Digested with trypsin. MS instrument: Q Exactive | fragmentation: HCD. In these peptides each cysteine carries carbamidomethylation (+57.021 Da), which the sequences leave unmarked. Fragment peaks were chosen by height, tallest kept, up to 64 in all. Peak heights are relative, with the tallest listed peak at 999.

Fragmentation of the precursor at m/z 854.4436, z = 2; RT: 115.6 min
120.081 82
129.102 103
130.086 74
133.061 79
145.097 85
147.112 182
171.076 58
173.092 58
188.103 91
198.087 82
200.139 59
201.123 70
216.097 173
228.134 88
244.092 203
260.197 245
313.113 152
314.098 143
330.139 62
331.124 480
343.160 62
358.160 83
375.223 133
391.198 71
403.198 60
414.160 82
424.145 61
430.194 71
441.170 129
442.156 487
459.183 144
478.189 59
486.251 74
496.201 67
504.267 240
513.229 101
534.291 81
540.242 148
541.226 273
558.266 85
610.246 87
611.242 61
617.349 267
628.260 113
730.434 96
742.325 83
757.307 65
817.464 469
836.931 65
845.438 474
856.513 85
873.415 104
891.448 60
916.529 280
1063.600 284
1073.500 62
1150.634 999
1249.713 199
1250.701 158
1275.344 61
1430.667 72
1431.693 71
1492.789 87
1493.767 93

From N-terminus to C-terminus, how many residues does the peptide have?
Peptide length = 15 residues.

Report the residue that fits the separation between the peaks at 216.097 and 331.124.
It works out to 115.027, which fits aspartate (D) (residue mass 115.027).

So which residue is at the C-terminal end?
Lysine, symbol K.

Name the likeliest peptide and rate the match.
QSDQVSFVSLIEDLK
Posterior probability: 0.99

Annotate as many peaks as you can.
immonium F 120.081 | y1-18 129.102 | y1-17 130.086 | y1 147.112 | a2 188.103 | b2-18 198.087 | int(QV-28) 200.139 | int(SL) 201.123 | b2 216.097 | int(QV) 228.134 | int(DQ) 244.092 | y2 260.197 | b3-18 313.113 | b3-17 314.098 | b3 331.124 | int(DQV) 343.160 | int(IED) 358.160 | y3 375.223 | int(SDQV) 430.194 | b4-18 441.170 | b4-17 442.156 | b4 459.183 | y4-18 486.251 | y4 504.267 | b5-18 540.242 | b5-17 541.226 | y5 617.349 | b6-17 628.260 | y6 730.434 | y7 817.464 | precursor-18(2+) 845.438 | b8-18 873.415 | y8 916.529 | y9 1063.600 | y10 1150.634 | b13-18 1430.667 | y13 1492.789